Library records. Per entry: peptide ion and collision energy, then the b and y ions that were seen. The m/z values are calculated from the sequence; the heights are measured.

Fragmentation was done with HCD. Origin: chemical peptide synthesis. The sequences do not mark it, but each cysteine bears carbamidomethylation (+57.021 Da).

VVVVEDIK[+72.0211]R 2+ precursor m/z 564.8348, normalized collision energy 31
175.12 ... 47.0% (y1) / 199.14 ... 88.2% (b2) / 298.21 ... 26.1% (b3) / 375.24 ... 3.8% (y2) / 397.28 ... 0.6% (b4) / 488.32 ... 25.2% (y3) / 603.35 ... 22.6% (y4) / 732.39 ... 66.5% (y5)
831.46 ... 77.4% (y6) / 930.53 ... 100.0% (y7) / 954.55 ... 0.4% (b8) / 1029.59 ... 7.9% (y8)

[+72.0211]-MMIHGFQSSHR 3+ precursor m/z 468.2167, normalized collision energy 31
156.59 ... 1.4% (y2^2+) / 175.12 ... 100.0% (y1) / 200.11 ... 8.6% (y3^2+) / 243.62 ... 3.8% (y4^2+) / 307.65 ... 4.5% (y5^2+) / 312.18 ... 34.6% (y2) / 381.19 ... 12.5% (y6^2+) / 399.21 ... 24.7% (y3)
409.70 ... 19.6% (y7^2+) / 478.23 ... 70.7% (y8^2+) / 486.24 ... 71.6% (y4) / 534.77 ... 7.8% (y9^2+) / 614.30 ... 37.1% (y5) / 642.27 ... 0.6% (b5) / 761.37 ... 15.2% (y6) / 818.39 ... 33.2% (y7)
955.45 ... 2.8% (y8)

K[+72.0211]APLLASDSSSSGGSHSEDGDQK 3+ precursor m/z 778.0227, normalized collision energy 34
147.11 ... 22.1% (y1) / 272.16 ... 83.3% (b2) / 275.17 ... 77.3% (y2) / 369.21 ... 36.7% (b3) / 447.22 ... 55.9% (y4) / 482.30 ... 36.0% (b4) / 562.25 ... 23.3% (y5) / 595.38 ... 17.4% (b5)
602.25 ... 11.2% (y12^2+) / 689.28 ... 9.9% (y14^2+) / 691.29 ... 20.0% (y6) / 732.80 ... 40.8% (y15^2+) / 790.31 ... 22.9% (y16^2+) / 833.82 ... 54.4% (y17^2+) / 869.34 ... 79.4% (y18^2+) / 915.38 ... 25.9% (y8)
925.89 ... 100.0% (y19^2+) / 982.43 ... 15.0% (y20^2+) / 1002.41 ... 14.1% (y9) / 1030.95 ... 66.9% (y21^2+) / 1059.43 ... 16.0% (y10) / 1116.46 ... 39.1% (y11) / 1203.49 ... 42.7% (y12) / 1290.52 ... 43.2% (y13)
1377.55 ... 24.9% (y14) / 1464.58 ... 35.4% (y15) / 1579.61 ... 14.5% (y16) / 1666.64 ... 27.2% (y17) / 1737.68 ... 17.4% (y18)

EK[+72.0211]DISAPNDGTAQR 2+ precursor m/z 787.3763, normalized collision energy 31
175.12 ... 32.4% (y1) / 303.18 ... 5.6% (y2) / 330.17 ... 32.1% (b2) / 374.21 ... 7.2% (y3) / 381.18 ... 0.7% (y7^2+) / 429.71 ... 3.1% (y8^2+) / 445.19 ... 45.2% (b3) / 475.26 ... 5.1% (y4)
532.28 ... 41.3% (y5) / 558.28 ... 12.2% (b4) / 645.31 ... 3.0% (b5) / 647.31 ... 5.7% (y6) / 761.35 ... 5.6% (y7) / 858.41 ... 100.0% (y8) / 927.44 ... 1.9% (b8) / 929.44 ... 31.6% (y9)
1016.48 ... 84.1% (y10) / 1129.56 ... 10.0% (y11) / 1200.54 ... 0.7% (b11) / 1244.59 ... 26.6% (y12) / 1399.63 ... 0.4% (b13)

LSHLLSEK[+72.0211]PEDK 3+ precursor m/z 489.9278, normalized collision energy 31
147.11 ... 33.1% (y1) / 201.12 ... 16.7% (b2) / 226.14 ... 0.5% (b4^2+) / 244.62 ... 27.6% (y4^2+) / 262.14 ... 28.7% (y2) / 326.19 ... 0.8% (b6^2+) / 338.18 ... 17.8% (b3) / 344.68 ... 2.9% (y5^2+)
391.18 ... 4.4% (y3) / 409.20 ... 9.9% (y6^2+) / 451.27 ... 18.0% (b4) / 452.72 ... 2.0% (y7^2+) / 488.24 ... 100.0% (y4) / 539.30 ... 2.5% (b9^2+) / 564.35 ... 16.8% (b5) / 651.38 ... 10.6% (b6)
677.85 ... 9.4% (y11^2+) / 688.35 ... 10.9% (y5) / 780.43 ... 11.3% (b7) / 817.39 ... 4.7% (y6) / 904.43 ... 4.0% (y7) / 980.54 ... 2.6% (b8) / 1017.51 ... 1.9% (y8) / 1130.59 ... 1.5% (y9)

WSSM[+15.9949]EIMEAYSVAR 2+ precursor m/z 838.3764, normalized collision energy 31
175.12 ... 100.0% (y1) / 246.16 ... 9.5% (y2) / 345.22 ... 1.7% (y3) / 432.26 ... 14.2% (y4) / 584.79 ... 1.8% (y10^2+) / 595.32 ... 17.4% (y5) / 637.23 ... 7.2% (b5) / 666.36 ... 17.9% (y6)
701.82 ... 2.8% (y12^2+) / 795.40 ... 37.0% (y7) / 926.44 ... 50.6% (y8) / 1039.52 ... 16.8% (y9) / 1081.43 ... 0.7% (b9) / 1168.57 ... 17.9% (y10) / 1315.60 ... 3.1% (y11) / 1402.63 ... 0.7% (y12)
1489.67 ... 2.5% (y13)

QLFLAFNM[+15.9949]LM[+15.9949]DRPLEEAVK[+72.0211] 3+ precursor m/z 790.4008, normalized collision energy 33
219.13 ... 7.7% (y1) / 242.15 ... 47.5% (b2) / 389.22 ... 59.3% (b3) / 389.24 ... 7.1% (y3) / 502.30 ... 13.4% (b4) / 518.28 ... 41.5% (y4) / 573.34 ... 24.5% (b5) / 768.38 ... 100.0% (y12^2+)
857.46 ... 15.1% (y7) / 1064.53 ... 54.0% (y17^2+)

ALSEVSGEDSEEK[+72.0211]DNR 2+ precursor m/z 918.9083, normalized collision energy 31
175.12 ... 38.1% (y1) / 185.13 ... 29.5% (b2) / 272.16 ... 26.7% (b3) / 289.16 ... 26.3% (y2) / 401.20 ... 28.9% (b4) / 404.19 ... 11.5% (y3) / 500.27 ... 6.3% (b5) / 587.30 ... 4.0% (b6)
604.30 ... 11.7% (y4) / 669.28 ... 8.6% (y11^2+) / 717.32 ... 1.1% (b13^2+) / 718.81 ... 2.2% (y12^2+) / 733.35 ... 12.6% (y5) / 773.37 ... 2.9% (b8) / 826.85 ... 1.1% (y14^2+) / 862.39 ... 7.3% (y6)
883.39 ... 3.1% (y15^2+) / 888.39 ... 2.5% (b9) / 949.42 ... 14.9% (y7) / 975.43 ... 0.6% (b10) / 1064.45 ... 26.8% (y8) / 1193.49 ... 6.4% (y9) / 1233.51 ... 2.3% (b12) / 1250.51 ... 39.7% (y10)
1337.55 ... 100.0% (y11) / 1436.61 ... 15.4% (y12) / 1548.65 ... 0.7% (b14) / 1565.66 ... 3.1% (y13) / 1652.69 ... 4.9% (y14)

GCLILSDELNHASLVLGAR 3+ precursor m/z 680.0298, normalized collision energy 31
175.12 ... 72.9% (y1) / 218.06 ... 100.0% (b2) / 246.16 ... 4.2% (y2) / 303.18 ... 12.4% (y3) / 331.14 ... 85.8% (b3) / 416.26 ... 21.1% (y4) / 444.23 ... 13.4% (b4) / 462.27 ... 5.4% (y9^2+)
515.33 ... 7.5% (y5) / 575.84 ... 11.6% (y11^2+) / 640.36 ... 5.3% (y12^2+) / 644.34 ... 5.3% (b6) / 697.87 ... 31.4% (y13^2+) / 715.45 ... 28.1% (y7) / 741.39 ... 23.8% (y14^2+) / 759.37 ... 1.5% (b7)
762.38 ... 9.3% (b14^2+) / 786.48 ... 24.0% (y8) / 797.93 ... 67.0% (y15^2+) / 854.47 ... 49.0% (y16^2+) / 911.02 ... 23.4% (y17^2+) / 923.54 ... 20.8% (y9) / 932.49 ... 39.4% (b18^2+) / 1001.50 ... 10.4% (b9)
1037.59 ... 9.1% (y10) / 1150.67 ... 5.7% (y11) / 1279.71 ... 2.3% (y12) / 1394.74 ... 3.3% (y13) / 1481.77 ... 3.6% (y14)

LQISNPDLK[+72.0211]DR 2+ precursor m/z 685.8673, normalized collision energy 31
175.12 ... 38.2% (y1) / 242.15 ... 100.0% (b2) / 290.15 ... 10.3% (y2) / 355.23 ... 12.3% (b3) / 359.69 ... 0.5% (y5^2+) / 408.22 ... 11.5% (y6^2+) / 465.24 ... 3.3% (y7^2+) / 490.26 ... 3.1% (y3)
541.30 ... 0.7% (b9^2+) / 556.31 ... 8.1% (b5) / 603.35 ... 12.2% (y4) / 718.37 ... 11.4% (y5) / 815.43 ... 39.0% (y6) / 881.47 ... 1.8% (b8) / 929.47 ... 11.6% (y7) / 1016.50 ... 38.6% (y8)
1081.59 ... 1.2% (b9) / 1129.58 ... 35.8% (y9)

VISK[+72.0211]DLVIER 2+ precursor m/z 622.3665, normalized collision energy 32
175.12 ... 52.7% (y1) / 213.16 ... 32.6% (b2) / 300.19 ... 5.5% (b3) / 417.25 ... 21.0% (y3) / 472.77 ... 2.3% (y7^2+) / 516.31 ... 27.4% (y4) / 535.31 ... 1.9% (b9^2+) / 572.83 ... 5.2% (y9^2+)
615.33 ... 6.7% (b5) / 629.40 ... 29.0% (y5) / 744.43 ... 53.2% (y6) / 827.49 ... 1.0% (b7) / 944.54 ... 18.8% (y7) / 1031.57 ... 100.0% (y8) / 1144.66 ... 5.6% (y9)

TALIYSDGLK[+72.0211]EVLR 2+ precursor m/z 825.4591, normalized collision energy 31
173.09 ... 64.5% (b2) / 175.12 ... 100.0% (y1) / 286.18 ... 72.3% (b3) / 288.20 ... 33.4% (y2) / 399.26 ... 24.1% (b4) / 516.31 ... 11.4% (y4) / 649.36 ... 8.2% (b6) / 716.43 ... 5.0% (y5)
738.40 ... 4.9% (b13^2+) / 829.51 ... 7.8% (y6) / 886.54 ... 18.6% (y7) / 934.49 ... 11.5% (b9) / 1088.59 ... 35.7% (y9) / 1251.66 ... 62.3% (y10) / 1364.74 ... 4.7% (y11)

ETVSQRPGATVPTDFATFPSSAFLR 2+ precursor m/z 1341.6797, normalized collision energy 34
175.12 ... 53.8% (y1) / 231.10 ... 5.4% (b2) / 288.20 ... 5.8% (y2) / 435.27 ... 6.5% (y3) / 701.36 ... 43.3% (b6) / 777.43 ... 26.6% (y7) / 924.49 ... 8.9% (y8) / 1025.54 ... 9.2% (y9)
1096.58 ... 6.6% (y10) / 1126.59 ... 26.0% (b11) / 1226.63 ... 6.5% (y23^2+) / 1243.65 ... 100.0% (y11) / 1324.69 ... 23.1% (b13) / 1439.71 ... 82.5% (b14) / 1556.77 ... 33.3% (y14) / 1758.87 ... 9.5% (b17)
1982.00 ... 13.2% (y19)